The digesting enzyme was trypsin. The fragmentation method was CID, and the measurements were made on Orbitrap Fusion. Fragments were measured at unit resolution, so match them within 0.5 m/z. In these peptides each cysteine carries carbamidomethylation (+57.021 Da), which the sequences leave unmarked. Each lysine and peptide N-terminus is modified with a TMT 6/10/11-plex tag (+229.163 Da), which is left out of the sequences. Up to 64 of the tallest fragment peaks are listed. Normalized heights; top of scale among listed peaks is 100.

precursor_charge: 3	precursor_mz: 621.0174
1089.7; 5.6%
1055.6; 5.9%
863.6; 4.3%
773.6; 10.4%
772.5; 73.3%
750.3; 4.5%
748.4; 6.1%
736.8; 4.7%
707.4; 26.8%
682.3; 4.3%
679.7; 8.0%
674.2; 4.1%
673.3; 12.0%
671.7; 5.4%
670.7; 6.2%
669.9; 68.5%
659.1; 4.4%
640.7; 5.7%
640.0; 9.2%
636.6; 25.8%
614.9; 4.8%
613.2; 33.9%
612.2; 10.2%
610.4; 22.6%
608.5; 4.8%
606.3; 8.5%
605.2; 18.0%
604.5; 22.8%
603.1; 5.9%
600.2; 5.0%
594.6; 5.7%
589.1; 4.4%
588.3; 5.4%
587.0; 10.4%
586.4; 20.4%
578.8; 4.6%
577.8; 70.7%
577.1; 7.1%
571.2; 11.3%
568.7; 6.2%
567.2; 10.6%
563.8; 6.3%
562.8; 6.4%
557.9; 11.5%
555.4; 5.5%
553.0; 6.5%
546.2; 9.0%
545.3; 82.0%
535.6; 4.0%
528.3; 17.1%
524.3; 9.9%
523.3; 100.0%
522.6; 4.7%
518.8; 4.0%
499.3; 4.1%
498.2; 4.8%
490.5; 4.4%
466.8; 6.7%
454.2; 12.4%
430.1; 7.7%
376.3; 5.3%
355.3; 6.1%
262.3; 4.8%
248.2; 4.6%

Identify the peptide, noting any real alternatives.
TVDQVPEGVALPPGPR
How sure: 99%
Other contenders: none

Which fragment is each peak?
[(523.3, "y5"), (707.4, "y7"), (863.6, "y9"), (1089.7, "y11"), (659.1, "y13^2"), (673.3, "b4"), (772.5, "b5"), (1055.6, "b8"), (528.3, "b8^2"), (577.8, "b9^2"), (613.2, "b10^2"), (669.9, "b11^2"), (604.5, "b10-H2O^2"), (545.3, "b3 or y11^2"), (524.3, "y5 13C"), (674.2, "b4 13C"), (773.6, "b5 13C")]

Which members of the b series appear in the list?
b4, b5, b8, b9, b10 and b11.

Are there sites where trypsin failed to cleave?
No.